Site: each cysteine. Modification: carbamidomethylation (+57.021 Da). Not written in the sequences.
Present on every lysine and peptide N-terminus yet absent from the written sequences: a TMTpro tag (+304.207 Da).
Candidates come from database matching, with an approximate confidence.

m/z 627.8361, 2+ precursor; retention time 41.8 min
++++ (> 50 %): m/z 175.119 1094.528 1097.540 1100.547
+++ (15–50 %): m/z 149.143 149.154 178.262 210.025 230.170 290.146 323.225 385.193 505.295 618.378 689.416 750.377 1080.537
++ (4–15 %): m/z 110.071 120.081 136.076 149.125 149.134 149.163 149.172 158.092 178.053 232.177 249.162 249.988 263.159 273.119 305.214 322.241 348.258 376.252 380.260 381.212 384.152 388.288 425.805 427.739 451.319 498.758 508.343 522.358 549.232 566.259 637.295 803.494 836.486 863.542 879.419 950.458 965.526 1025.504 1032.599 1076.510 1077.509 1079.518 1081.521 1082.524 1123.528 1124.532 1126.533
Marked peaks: y1 = 175.119, y2 = 290.146, b4 = 689.416, b3 = 618.378, y6 = 750.377, b2 = 505.295, Imm-F = 120.081, whole tag = 305.214, b6 = 965.526, b1 = 376.252, b5 = 836.486, y2-NH3 = 273.119, y1-NH3 = 158.092, y7 = 879.419, y5 = 637.295, a1 = 348.258, y4 = 566.259, y4-NH3 = 549.232
Top hit: AEIAFEDR
Probability: 99%
Runners-up: none
Calculated monoisotopic mass: 1253.6577 Da
Precursor mass error: -0.0 ppm
Explained intensity: 36%
Backbone bonds with an ion: 7 of 7
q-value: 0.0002
Protein: Filamin-C (Flnc, Q8VHX6)
Location: 2358-2365
Protein's organism: Mus musculus
Neutral mass: 1253.658 Da
Stretches of unproven order: none

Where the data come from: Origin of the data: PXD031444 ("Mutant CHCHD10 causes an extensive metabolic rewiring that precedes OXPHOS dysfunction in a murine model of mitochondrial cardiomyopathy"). Organism of origin: Mus musculus. Sample details: material: heart. Peptides were produced with trypsin as the protease. Instrument: Orbitrap Fusion Lumos (fragmentation by HCD).